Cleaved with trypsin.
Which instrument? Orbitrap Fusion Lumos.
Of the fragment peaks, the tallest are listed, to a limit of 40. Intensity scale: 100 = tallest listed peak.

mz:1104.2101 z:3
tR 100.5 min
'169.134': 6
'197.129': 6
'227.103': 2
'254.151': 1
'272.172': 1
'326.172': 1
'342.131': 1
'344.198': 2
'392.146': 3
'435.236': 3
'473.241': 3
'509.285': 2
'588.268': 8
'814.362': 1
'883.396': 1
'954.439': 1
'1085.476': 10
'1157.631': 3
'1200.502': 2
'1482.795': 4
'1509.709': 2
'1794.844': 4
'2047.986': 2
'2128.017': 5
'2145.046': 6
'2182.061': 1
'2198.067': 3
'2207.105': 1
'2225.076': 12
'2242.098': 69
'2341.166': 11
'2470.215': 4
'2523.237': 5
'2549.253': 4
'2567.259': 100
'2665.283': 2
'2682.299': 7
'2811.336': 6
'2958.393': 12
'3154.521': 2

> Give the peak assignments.
VP-CO internal at 169.134, VP internal at 197.129, PE internal at 227.103, b(3)+ at 254.151, y(2)+ at 272.172, PEV internal at 326.172, EDP internal at 342.131, PVF internal at 344.198, FED internal at 392.146, y(3)+ at 435.236, PVFE internal at 473.241, PVFED internal at 588.268, y(7)+ at 883.396, y(8)+ at 954.439, y(9)+ at 1085.476, y(10)+ at 1200.502, y(13)+ at 1509.709, y(16)+ at 1794.844, y(18)+ at 2047.986, y(19)-NH3+ at 2128.017, y(19)+ at 2145.046, y(20)-NH3+ at 2225.076, y(20)+ at 2242.098, y(21)+ at 2341.166, y(22)+ at 2470.215, y(23)-H2O+ at 2549.253, y(23)+ at 2567.259, y(24)-NH3+ at 2665.283, y(24)+ at 2682.299, y(25)+ at 2811.336, y(26)+ at 2958.393, y(28)+ at 3154.521

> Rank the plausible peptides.
GVPVFEDPEVPPPRPTSPVLDMASMTEYPR - confident, 99%